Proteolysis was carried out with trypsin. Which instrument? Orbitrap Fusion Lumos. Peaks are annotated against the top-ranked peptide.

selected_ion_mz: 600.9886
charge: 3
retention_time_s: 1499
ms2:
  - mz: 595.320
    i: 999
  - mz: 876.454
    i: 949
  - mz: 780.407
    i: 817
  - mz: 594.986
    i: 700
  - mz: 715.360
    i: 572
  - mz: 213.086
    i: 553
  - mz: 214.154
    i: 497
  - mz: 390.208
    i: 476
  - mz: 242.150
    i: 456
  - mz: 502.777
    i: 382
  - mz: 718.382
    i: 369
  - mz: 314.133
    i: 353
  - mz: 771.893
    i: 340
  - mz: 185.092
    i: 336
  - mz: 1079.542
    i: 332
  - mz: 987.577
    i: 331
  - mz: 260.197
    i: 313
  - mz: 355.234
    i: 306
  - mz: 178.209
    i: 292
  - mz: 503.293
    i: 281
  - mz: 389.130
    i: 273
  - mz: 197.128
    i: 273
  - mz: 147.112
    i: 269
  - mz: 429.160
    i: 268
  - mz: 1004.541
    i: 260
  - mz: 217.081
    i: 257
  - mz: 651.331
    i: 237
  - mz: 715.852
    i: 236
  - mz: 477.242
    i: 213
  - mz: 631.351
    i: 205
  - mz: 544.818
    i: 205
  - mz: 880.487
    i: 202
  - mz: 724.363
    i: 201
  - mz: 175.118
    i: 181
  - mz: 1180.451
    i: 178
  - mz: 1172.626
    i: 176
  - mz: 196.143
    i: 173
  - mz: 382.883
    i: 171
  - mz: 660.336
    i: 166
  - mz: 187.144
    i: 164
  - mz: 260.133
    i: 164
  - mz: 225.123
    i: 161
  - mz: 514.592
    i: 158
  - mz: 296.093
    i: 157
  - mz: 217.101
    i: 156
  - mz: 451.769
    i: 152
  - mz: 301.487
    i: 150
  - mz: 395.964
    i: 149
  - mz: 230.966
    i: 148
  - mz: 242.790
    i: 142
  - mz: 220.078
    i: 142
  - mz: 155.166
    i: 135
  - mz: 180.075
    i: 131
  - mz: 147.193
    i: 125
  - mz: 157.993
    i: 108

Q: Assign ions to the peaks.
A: 175.118 (y1), 390.208 (y3), 503.293 (y4), 631.351 (y5), 718.382 (y6), 876.454 (y8), 1004.541 (y9), 502.777 (y9²⁺), 595.320 (y11²⁺), 780.407 (y14²⁺), 242.150 (b2), 355.234 (b3), 651.331 (y12-NH3²⁺), 715.360 (y13-NH3²⁺), 771.893 (y14-NH3²⁺), 225.123 (b2-NH3), 214.154 (a2), 594.986 (precursor-H2O³⁺)

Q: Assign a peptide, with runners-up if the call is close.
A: {"QLLQEGQKGTSQISQR": 0.98}

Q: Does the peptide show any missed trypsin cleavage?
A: 1 left uncut: after K8.